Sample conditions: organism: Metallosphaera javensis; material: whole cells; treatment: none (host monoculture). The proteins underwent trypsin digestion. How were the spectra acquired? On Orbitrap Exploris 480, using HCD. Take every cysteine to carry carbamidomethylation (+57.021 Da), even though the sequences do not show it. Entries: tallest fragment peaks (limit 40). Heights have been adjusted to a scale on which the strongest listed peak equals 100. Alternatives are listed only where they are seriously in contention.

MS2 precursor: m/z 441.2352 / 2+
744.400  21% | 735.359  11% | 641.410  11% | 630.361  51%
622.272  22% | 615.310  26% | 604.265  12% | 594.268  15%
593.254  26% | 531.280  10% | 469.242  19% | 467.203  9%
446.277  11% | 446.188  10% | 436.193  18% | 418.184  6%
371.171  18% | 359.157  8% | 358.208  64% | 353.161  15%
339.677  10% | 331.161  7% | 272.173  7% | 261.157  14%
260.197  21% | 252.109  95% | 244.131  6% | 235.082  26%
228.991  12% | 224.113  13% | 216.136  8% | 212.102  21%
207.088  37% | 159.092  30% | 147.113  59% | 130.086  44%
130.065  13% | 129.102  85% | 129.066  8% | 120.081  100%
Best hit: HNPSWLK (99%)
Mods: none
Formula: C41H60N12O10
Theoretical neutral mass: 880.4555 Da
Bonds covered: 5 of 6
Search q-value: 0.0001
Neutral mass: 880.456 Da
Residues whose order the peaks leave open: P3-S4
Peak labels: 129.102 (y1-H2O), 130.086 (y1-NH3), 147.113 (y1), 159.092 (immonium W), 212.102 (internal-NP), 224.113 (a2), 235.082 (b2-NH3), 252.109 (b2), 260.197 (y2), 353.161 (internal-PSW-H2O), 371.171 (internal-PSW), 418.184 (b4-H2O), 436.193 (b4), 446.277 (y3), 604.265 (b5-H2O), 622.272 (b5), 630.361 (y5), 735.359 (b6), 744.400 (y6)